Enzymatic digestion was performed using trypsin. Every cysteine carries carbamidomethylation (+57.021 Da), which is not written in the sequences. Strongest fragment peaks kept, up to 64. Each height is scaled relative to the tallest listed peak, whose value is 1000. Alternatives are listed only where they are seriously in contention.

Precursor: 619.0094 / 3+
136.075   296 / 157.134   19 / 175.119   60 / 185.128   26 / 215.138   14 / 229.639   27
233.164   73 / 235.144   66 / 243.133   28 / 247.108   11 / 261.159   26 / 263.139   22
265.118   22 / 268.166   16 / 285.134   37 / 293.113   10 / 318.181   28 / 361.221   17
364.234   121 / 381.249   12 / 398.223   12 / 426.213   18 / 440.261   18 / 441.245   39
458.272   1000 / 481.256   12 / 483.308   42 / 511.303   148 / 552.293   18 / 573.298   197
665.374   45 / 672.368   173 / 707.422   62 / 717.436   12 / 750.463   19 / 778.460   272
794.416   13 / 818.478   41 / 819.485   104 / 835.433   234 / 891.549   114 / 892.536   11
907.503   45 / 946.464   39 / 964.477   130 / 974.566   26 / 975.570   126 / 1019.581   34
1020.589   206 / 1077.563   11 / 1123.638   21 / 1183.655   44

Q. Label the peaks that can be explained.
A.
mz,ion
175.119,y(1)
361.221,y(3)
458.272,y(4)
229.639,y(4)(2+)
573.298,y(5)
672.368,y(6)
835.433,y(7)
964.477,y(8)
1077.563,y(9)
364.234,b(3)
511.303,b(4)
707.422,b(6)
778.460,b(7)
891.549,b(8)
1020.589,b(9)
1183.655,b(10)
440.261,y(4)-H2O
441.245,y(4)-NH3
946.464,y(8)-H2O
483.308,a(4)
750.463,a(7)
157.134,int(AL-CO)
185.128,int(AL)
215.138,int(LE-CO)
235.144,int(YV-CO)
243.133,int(LE)
263.139,int(YV)
265.118,int(EY-CO)
268.166,int(PVA)
285.134,int(HF)
293.113,int(EY)
381.249,int(PVAL)
481.256,int(HFPV)
136.075,Y immonium

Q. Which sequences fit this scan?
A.
1) LIHFPVALEYVDPSVR, 99%

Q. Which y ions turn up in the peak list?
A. y1, y3, y4, y5, y6, y7, y8 and y9.

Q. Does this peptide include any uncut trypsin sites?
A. No missed cleavages.